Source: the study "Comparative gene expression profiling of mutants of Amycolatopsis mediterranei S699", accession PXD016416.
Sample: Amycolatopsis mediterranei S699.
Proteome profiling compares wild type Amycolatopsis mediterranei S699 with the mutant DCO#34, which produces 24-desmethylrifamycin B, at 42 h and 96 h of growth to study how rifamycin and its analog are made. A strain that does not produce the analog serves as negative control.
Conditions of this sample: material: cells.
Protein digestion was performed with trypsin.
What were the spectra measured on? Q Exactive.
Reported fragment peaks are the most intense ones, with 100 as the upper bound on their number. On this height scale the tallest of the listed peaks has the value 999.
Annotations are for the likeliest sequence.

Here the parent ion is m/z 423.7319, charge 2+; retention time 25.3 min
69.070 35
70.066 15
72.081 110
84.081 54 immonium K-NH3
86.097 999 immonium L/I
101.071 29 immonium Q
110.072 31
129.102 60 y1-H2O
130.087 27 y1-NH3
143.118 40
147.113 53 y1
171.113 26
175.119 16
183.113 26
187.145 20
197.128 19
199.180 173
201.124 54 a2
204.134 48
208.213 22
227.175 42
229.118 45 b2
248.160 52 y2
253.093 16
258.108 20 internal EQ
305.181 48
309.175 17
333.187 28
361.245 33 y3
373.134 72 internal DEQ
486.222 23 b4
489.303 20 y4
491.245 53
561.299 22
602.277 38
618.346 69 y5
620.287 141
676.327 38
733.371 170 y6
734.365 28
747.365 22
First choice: IDEQITK (prob. 0.98)
Mods: none
Chemical formula: C36H63N9O14
Monoisotopic mass: 845.4494 Da
Precursor error: -0.2 ppm
Share of listed intensity explained: 62%
Protein match: Ribonuclease E (RAM_34405, A0A9R0UBS5)
Protein positions: 625-631
Order taken from the database: none